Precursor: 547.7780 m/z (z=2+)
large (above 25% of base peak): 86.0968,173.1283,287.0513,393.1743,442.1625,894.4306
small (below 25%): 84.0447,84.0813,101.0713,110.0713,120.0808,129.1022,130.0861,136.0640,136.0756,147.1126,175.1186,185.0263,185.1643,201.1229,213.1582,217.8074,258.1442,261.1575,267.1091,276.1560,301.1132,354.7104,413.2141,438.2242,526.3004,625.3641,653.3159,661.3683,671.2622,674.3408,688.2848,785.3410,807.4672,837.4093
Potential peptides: {"TVGYGDQINK": 0.99}
Molecular formula: C47H75N13O17; Calculated mass: 1093.5404 Da; Matched intensity: 54%; Backbone bonds with an ion: 5 of 9; Protein match: Septin-14 (Septin14, Q9DA97); Residues: 111-120; Species: Mus musculus; Neutral mass: 1093.541 Da
Fragment assignments: immonium Q-NH3 = 84.0447, immonium K-NH3 = 84.0813, immonium L/I = 86.0968, immonium Q = 101.0713, y1-H2O = 129.1022, y1-NH3 = 130.0861, immonium Y = 136.0756, y1 = 147.1126, a2 = 173.1283, b2 = 201.1229, b3 = 258.1442, y2 = 261.1575, internal GDQ = 301.1132, y6 = 674.3408, y7 = 837.4093, y8 = 894.4306

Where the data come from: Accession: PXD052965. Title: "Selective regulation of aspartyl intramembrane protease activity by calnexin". Origin (species): Mus musculus. Sample conditions: material: testis; treatment: immunoprecipitation with anti-SPPL2c beads; extract: 0.5% DDM lysate, on-bead tryptic digest. Digestion was done with trypsin. Data acquired on Q Exactive HF.